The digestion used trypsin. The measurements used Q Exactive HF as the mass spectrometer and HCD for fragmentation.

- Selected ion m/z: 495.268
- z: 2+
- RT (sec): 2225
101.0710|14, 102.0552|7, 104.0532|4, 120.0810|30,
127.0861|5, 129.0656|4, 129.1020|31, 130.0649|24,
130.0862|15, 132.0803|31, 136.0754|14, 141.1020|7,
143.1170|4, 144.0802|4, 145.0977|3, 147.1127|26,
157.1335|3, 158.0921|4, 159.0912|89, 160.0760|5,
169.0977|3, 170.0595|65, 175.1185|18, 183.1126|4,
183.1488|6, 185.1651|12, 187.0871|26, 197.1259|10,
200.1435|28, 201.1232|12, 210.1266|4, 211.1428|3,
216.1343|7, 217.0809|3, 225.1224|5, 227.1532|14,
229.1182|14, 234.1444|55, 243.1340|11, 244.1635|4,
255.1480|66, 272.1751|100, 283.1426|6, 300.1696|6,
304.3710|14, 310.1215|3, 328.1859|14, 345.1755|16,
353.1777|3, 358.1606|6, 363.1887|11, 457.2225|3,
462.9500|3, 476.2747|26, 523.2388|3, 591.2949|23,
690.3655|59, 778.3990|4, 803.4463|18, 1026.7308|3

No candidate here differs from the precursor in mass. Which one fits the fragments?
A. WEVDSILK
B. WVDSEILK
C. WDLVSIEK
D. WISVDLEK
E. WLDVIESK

WLDVIESK, candidate E. b and y ion matches: 2 for A, 2 for B, 3 for C, 4 for D and 7 for E.

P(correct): 98%
Ions assigned:
147.11  y1
234.14  y2
363.19  y3
476.27  y4
690.37  y6
803.45  y7
300.17  b2
129.10  y1-H2O
130.09  y1-NH3
216.13  y2-H2O
345.18  y3-H2O
272.18  a2
201.12  internal-LD-CO
217.08  internal-ES
225.12  internal-IE-H2O
229.12  internal-LD
243.13  internal-IE
328.19  internal-LDV
102.06  immonium E
159.09  immonium W